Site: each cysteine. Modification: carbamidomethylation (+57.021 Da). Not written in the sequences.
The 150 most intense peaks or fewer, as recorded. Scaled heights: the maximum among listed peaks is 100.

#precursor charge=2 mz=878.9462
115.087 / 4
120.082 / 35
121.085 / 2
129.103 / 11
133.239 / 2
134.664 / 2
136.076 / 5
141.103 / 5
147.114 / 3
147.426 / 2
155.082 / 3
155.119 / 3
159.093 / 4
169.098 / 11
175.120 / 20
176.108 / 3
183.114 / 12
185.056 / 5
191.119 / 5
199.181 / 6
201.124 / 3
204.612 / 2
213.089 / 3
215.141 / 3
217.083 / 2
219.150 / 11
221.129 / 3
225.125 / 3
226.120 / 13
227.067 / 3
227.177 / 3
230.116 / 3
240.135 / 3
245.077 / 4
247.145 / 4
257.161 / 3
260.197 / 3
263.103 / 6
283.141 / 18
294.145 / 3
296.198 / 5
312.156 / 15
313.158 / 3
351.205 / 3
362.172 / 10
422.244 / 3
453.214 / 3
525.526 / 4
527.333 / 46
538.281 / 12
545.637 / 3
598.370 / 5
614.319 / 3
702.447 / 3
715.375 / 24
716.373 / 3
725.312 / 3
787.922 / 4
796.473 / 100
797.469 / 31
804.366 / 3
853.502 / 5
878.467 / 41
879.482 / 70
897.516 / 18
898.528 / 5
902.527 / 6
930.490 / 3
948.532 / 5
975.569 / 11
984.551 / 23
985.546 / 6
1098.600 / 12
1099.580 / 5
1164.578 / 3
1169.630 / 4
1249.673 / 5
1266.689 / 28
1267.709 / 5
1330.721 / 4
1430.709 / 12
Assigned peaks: 796.473 y8, 527.333 y5, 120.082 F immonium, 797.469 y8+i, 1266.689 y13, 984.551 y10, 175.120 y1, 283.141 PAN internal, 897.516 y9, 226.120 APG internal, 1098.600 y11, 219.150 a2, 169.098 PA internal, 362.172 b3, 263.103 FD internal, 985.546 y10+i, 141.103 PA-CO internal, 598.370 y6, 1169.630 y12, 247.145 b2, 245.077 DE internal, 155.082 PG internal, 257.161 y2-NH3, 227.067 DE-H2O internal, 217.083 DE-CO internal, 121.085 F immonium+i
Top candidate: VFDEPANSTPTAPGVVR
Estimated probability: 0.99
Competing matches: none found
Elemental formula: C77H121N21O26 | Error: -0.7 ppm | Share of listed intensity explained: 53% | Source protein: Serine/threonine-protein phosphatase 6 regulatory subunit 2 (PPP6R2, O75170) | Measured neutral mass: 1755.878 Da | Order not fixed by the main ion series: V1-F2, P10-T11, P13-V16

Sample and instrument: Organism of origin: Homo sapiens. Fragmentation: HCD.